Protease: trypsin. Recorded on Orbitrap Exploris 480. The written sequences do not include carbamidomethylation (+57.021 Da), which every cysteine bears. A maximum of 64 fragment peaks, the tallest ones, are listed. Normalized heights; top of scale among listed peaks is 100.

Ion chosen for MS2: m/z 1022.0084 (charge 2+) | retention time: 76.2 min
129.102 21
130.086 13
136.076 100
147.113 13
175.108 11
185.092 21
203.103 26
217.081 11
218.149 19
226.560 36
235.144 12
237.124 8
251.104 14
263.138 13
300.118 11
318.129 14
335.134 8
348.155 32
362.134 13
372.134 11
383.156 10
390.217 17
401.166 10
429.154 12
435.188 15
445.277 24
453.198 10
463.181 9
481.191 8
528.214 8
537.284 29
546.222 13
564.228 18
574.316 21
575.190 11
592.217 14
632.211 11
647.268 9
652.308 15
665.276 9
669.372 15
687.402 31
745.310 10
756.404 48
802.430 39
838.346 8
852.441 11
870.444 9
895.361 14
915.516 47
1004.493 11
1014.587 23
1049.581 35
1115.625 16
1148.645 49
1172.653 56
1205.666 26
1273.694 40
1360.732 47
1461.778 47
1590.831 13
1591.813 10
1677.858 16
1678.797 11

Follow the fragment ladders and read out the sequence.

Precursor m/z 1022.0084, charge 2+, neutral mass 2042.002 Da.

y ladder, starting at 19.018 for water plus a proton, read from the C-terminus:
y1 147.113: +128.095 = K
y2 218.149: +71.036 = A
y4 445.277: +227.128 = a gap that could be A + R, or L/I + N, or Q + V
y5 574.316: +129.039 = E
y6 687.402: +113.086 = L/I
y7 802.430: +115.028 = D
y8 915.516: +113.086 = L/I
y9 1014.587: +99.071 = V
y10 1115.625: +101.038 = T
y11 1172.653: +57.028 = G
y12 1273.694: +101.041 = T
y13 1360.732: +87.038 = S
y14 1461.778: +101.046 = T
y15 1590.831: +129.053 = E
y16 1677.858: +87.027 = S
Beyond the last y ion, up to the whole peptide (MH+): 365.15 = a stretch that the mass alone does not identify

Here is the b series, read from the N-terminus and starting from a proton (1.007):
b2 203.103: +202.096 = a gap that could be A + M, or T + T
b4 453.198: +250.095 = a gap that could be S + Y

b 203.103 plus y 1677.858 differs from the neutral mass plus two protons by 163.06 = Y

These steps get as far as (202.096 Da)YSETSTGTVLDLE(227.128 Da)AK, leaving the gaps open. L is written for L/I.

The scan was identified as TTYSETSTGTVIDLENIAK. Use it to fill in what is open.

TT weighs 202.095, for the gap of 202.096.
NI weighs 227.127, for the gap of 227.128.
Peptide mass: 2042.006 Da (calculated).

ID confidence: confident, 99%
Identified fragments: 147.113 (y1 +K), 218.149 (y2 +A), 445.277 (y4 +NI), 574.316 (y5 +E), 687.402 (y6 +L), 802.430 (y7 +D), 915.516 (y8 +I), 1014.587 (y9 +V), 1115.625 (y10 +T), 1172.653 (y11 +G), 1273.694 (y12 +T), 1360.732 (y13 +S), 1461.778 (y14 +T), 1590.831 (y15 +E), 1677.858 (y16 +S), 203.103 (b2 +TT), 453.198 (b4 +YS), 129.102 (y1-H2O), 130.086 (y1-NH3), 185.092 (b2-H2O), 348.155 (b3-H2O), 435.188 (b4-H2O), 564.228 (b5-H2O), 665.276 (b6-H2O), 175.108 (a2), 217.081 (int. SE), 251.104 (int. YS), 300.118 (int. SET-H2O), 318.129 (int. SET), 481.191 (int. TYSE), 136.076 (Imm-Y)